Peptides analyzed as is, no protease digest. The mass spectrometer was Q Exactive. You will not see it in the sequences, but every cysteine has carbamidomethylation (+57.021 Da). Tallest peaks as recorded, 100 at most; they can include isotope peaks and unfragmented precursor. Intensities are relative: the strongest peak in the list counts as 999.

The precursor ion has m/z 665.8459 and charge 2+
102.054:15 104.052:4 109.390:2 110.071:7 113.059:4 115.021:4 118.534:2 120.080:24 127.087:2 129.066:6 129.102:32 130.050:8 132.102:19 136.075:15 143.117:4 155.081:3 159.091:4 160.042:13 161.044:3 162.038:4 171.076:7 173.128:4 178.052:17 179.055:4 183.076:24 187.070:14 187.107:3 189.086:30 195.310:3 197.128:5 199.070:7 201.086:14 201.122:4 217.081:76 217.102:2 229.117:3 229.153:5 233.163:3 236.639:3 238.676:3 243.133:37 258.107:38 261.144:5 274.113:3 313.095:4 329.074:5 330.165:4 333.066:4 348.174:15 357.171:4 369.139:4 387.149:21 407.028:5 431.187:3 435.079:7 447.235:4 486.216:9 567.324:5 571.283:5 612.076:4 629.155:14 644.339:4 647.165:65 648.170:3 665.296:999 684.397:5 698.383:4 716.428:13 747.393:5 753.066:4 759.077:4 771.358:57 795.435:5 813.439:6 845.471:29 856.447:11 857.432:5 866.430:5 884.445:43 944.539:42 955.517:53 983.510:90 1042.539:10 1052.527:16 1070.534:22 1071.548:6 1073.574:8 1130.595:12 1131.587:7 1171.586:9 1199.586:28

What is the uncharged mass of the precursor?
Neutral mass = 2 × (m/z − 1.00728) = 1329.677 Da.

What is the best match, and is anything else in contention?
[+42.0106]-SAGEVERLVSEL
Assignment confidence: 99%

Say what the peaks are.
a1 (102.054); internal AG (129.066); b1 (130.050); y1 (132.102); b2-H2O (183.076); internal GE (187.070); internal VS (187.107); internal SE-CO (189.086); internal SE-H2O (199.070); b2 (201.086); internal EV-CO (201.122); internal SE (217.081); internal EV (229.117); y2-H2O (243.133); b3 (258.107); y2 (261.144); y3-H2O (330.165); y3 (348.174); b4-H2O (369.139); b4 (387.149); y4 (447.235); b5 (486.216); y6 (716.428); b7 (771.358); y7 (845.471); a8 (856.447); b8-H2O (866.430); b8 (884.445); y8 (944.539); a9 (955.517); b9 (983.510); b10-H2O (1052.527); b10 (1070.534); y9 (1073.574); y10 (1130.595); a11 (1171.586); b11 (1199.586)